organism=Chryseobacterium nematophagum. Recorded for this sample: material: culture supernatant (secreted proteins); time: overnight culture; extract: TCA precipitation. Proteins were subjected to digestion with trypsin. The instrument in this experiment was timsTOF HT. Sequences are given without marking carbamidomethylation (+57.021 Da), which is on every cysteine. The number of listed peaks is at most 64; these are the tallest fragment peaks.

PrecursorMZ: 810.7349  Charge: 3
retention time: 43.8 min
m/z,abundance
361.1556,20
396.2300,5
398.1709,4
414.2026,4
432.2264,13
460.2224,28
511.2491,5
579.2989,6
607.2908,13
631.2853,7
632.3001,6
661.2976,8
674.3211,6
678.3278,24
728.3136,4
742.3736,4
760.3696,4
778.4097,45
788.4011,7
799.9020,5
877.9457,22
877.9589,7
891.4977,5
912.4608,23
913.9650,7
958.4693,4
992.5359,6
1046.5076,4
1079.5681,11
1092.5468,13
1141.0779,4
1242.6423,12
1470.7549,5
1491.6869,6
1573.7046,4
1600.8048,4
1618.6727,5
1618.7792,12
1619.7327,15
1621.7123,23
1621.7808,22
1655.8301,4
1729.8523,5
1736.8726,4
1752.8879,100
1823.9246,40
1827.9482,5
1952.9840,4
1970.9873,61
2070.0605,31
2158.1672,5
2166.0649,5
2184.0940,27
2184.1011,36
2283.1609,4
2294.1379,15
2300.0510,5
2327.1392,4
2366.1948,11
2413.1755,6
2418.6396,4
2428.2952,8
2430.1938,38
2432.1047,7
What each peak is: 361.1556 [b3], 432.2264 [a4], 460.2224 [b4], 511.2491 [internal PGQDI], 579.2989 [a5], 607.2908 [b5], 632.3001 [internal PKNEY], 661.2976 [b6-NH3], 678.3278 [b6], 778.4097 [y6], 799.9020 [y13++], 891.4977 [y7], 912.4608 [y16++], 992.5359 [y8], 1079.5681 [y9], 1092.5468 [y19++], 1242.6423 [y10], 1470.7549 [y12], 1655.8301 [y14], 1752.8879 [y15], 1823.9246 [y16], 1952.9840 [y17-H2O], 1970.9873 [y17], 2070.0605 [y18], 2166.0649 [y19-H2O], 2184.0940 [y19], 2283.1609 [y20], 2430.1938 [precursor]
Rank 1: M[Oxidation]VNVFAPGQDIYSTIPKNEYK (firm, 99%)
Modifications: oxidation on M1
Monoisotopic mass: 2429.1937 Da
Precursor mass error: -4.5 ppm
Share of listed intensity explained: 65%
Protein match: Peptidase S8 (D1632_14605, A0A3M7L7S0)
Residues: 446-466